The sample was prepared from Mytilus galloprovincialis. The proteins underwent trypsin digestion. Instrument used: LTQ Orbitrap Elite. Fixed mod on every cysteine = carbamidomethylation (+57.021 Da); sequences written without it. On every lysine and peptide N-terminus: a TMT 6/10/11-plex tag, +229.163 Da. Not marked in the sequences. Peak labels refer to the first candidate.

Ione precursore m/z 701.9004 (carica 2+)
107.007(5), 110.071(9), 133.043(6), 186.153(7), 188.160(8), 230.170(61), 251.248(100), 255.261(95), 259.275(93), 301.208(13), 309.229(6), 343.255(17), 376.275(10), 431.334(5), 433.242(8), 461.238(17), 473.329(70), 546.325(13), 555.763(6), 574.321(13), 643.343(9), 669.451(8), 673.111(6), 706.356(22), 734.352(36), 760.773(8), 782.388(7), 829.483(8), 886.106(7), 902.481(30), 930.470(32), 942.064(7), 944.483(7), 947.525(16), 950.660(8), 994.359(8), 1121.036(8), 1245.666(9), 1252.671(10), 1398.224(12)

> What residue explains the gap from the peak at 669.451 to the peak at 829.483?
Gap of 160.032 observed, consistent with residue mass 160.031 for cysteine (C) with carbamidomethylation.

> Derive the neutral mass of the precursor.
The expression (m/z − 1.00728) × 2 evaluates to 1401.786 Da.

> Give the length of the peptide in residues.
A total of 8 residues.

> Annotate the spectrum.
y1 376.275
y2 473.329
y4 669.451
y5 829.483
b1 301.208
b2 461.238
b3 574.321
b4 734.352
b6 930.470
a2 433.242
a3 546.325
a4 706.356
a6 902.481
imm C(cam) 133.043
intact tag 230.170

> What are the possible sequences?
{"ACLCPVPK": 0.99}

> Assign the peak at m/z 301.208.
At m/z 301.208 the ion is b1, which denotes the first residue (A), charge 1+.

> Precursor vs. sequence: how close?
Referenced to the computed m/z of 701.9012, the error is -1.1 ppm.

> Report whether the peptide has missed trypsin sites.
Missed sites: 0.